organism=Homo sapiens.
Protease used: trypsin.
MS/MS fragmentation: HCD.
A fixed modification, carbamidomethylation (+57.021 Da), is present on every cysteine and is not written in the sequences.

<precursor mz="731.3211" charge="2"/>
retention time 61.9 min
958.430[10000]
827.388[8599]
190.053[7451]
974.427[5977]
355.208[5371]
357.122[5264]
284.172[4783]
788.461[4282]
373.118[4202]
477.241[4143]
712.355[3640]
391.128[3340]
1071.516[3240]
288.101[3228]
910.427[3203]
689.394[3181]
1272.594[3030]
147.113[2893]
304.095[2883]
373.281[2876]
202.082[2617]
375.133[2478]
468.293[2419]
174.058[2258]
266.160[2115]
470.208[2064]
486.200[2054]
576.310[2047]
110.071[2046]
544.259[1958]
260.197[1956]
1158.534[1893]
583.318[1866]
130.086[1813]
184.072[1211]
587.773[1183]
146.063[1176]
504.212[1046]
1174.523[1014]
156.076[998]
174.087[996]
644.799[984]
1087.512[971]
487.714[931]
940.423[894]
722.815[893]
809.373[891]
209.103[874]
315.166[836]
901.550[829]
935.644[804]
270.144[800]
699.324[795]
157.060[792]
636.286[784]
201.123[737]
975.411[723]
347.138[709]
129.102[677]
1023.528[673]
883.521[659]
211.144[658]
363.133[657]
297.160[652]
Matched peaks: [(110.071, "H immonium"), (129.102, "y_1-H2O"), (130.086, "y_1-NH3"), (147.113, "y_1"), (174.087, "int(NS-CO)"), (184.072, "int(NS-H2O)"), (190.053, "b_1"), (201.123, "int(SL)"), (202.082, "int(NS)"), (209.103, "int(AH)"), (266.160, "y_2-H2O"), (284.172, "y_2"), (304.095, "b_2"), (315.166, "int(NSL)"), (355.208, "y_3"), (363.133, "a_3"), (373.118, "b_3-H2O"), (391.128, "b_3"), (468.293, "y_4"), (486.200, "b_4-H2O"), (504.212, "b_4"), (583.318, "y_5"), (699.324, "parent-CH4SO(2+)"), (712.355, "y_6"), (722.815, "parent-NH3(2+)"), (809.373, "y_7-H2O"), (827.388, "y_7"), (940.423, "y_8-H2O"), (958.430, "y_8"), (1071.516, "y_9"), (1158.534, "y_10"), (1272.594, "y_11")]
Leading candidate: [Acetyl]-M[Oxidation]NSLMDEDIAHK
Match probability: 0.85
Also possible: [Acetyl]-MNSLM[Oxidation]DEDIAHK 0.10
Same sequence; the site is what is uncertain.
Calculated mass: 1460.6276 Da; Mass error: +0.1 ppm; Backbone bonds with an ion: 11 of 11; From protein: Glutamate receptor ionotropic, delta-1 (GRID1, Q9ULK0); Residues: 880-891; Organism: Homo sapiens